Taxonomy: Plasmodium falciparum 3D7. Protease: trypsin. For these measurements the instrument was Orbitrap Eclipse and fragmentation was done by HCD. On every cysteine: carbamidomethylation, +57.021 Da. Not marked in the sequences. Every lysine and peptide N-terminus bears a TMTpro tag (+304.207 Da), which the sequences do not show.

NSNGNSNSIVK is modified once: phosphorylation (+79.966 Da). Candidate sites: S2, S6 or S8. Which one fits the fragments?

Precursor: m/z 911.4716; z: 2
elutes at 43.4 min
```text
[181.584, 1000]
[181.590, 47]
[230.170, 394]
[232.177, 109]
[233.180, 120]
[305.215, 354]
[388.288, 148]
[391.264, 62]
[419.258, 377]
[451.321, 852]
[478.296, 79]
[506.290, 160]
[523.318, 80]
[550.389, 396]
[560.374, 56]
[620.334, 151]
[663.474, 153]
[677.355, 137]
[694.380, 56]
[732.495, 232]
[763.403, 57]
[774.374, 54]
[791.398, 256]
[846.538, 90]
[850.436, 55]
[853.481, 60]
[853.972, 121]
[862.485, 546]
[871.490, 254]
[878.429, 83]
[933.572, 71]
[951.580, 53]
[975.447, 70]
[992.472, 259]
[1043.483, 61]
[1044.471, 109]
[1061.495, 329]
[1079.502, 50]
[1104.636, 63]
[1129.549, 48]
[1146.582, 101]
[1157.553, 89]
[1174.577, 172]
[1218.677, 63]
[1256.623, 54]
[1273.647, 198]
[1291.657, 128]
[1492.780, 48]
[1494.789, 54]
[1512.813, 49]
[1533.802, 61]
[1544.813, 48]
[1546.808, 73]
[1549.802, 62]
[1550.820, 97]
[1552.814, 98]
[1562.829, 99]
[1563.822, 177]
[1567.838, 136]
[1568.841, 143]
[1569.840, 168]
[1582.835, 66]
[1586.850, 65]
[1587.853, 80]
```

There is a fit between b6 at 878.429 and b7 at 992.472 and S8, and none between b6 at 878.429 and b7 at 992.472 and S6. Checked against b2 at 506.290, b5 at 791.398 and b7 at 992.472: S8 fits, no fit for S2. The modification is placed on S8, which gives NSNGNSNS[Phospho]IVK.

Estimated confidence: 99%
Fragment matches:
mz,ion
305.215,intact tag
391.264,a1
419.258,b1
451.321,y1
478.296,a2
506.290,b2
550.389,y2
620.334,b3
663.474,y3
677.355,b4
732.495,y4-98
763.403,a5
774.374,b5-17
791.398,b5
846.538,y5-98
850.436,a6
862.485,p-98^2
878.429,b6
933.572,y6-98
975.447,b7-17
992.472,b7
1061.495,b8-98
1104.636,y8-98
1174.577,b9-98
1218.677,y9-98
1273.647,b10-98